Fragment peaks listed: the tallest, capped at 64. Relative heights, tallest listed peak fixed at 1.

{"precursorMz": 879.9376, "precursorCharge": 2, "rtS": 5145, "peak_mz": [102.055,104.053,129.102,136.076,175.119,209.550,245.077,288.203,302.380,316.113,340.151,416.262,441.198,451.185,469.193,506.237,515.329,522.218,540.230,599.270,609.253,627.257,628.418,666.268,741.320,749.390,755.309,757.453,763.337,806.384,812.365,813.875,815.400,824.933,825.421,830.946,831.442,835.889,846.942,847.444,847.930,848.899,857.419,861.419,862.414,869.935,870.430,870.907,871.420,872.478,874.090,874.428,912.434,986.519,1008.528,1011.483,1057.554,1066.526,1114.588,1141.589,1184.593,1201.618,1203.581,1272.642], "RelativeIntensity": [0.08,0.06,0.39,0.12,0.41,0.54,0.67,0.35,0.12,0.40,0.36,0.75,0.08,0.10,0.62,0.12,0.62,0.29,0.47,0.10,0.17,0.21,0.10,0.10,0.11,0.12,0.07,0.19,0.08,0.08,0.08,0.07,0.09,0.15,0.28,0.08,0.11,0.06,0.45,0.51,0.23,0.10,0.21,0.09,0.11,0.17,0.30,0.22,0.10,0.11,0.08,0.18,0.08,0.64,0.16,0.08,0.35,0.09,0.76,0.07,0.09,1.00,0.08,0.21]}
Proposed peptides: {"QLDEASGANDEIVQLR with an M+1 precursor": 0.90}
PTMs: none
Share of listed intensity explained: 59%
Backbone bonds with an ion: 13 of 15
Protein: Citron Rho-interacting kinase (CIT, O14578)
Organism: Homo sapiens
Observed mass: 1757.861 Da (M+1 peak)
Stretches of unproven order: L2-E4
Assignments: 102.055 immonium E, 175.119 y1, 245.077 internal-DE, 288.203 y2, 316.113 internal-DEA, 340.151 b3-NH3, 416.262 y3, 469.193 b4-NH3, 515.329 y4, 540.230 b5-NH3, 627.257 b6-NH3, 628.418 y5, 755.309 b8-NH3, 757.453 y6, 815.400 y15++, 870.430 prec-H2O++, 870.907 prec-NH3++, 872.478 y7, 986.519 y8, 1057.554 y9, 1114.588 y10, 1184.593 y11-NH3, 1201.618 y11, 1272.642 y12

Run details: Material from Homo sapiens was analysed. Experimental condition: material: cultured breast cancer cells. Protease: trypsin. Note that fragmentation was by HCD.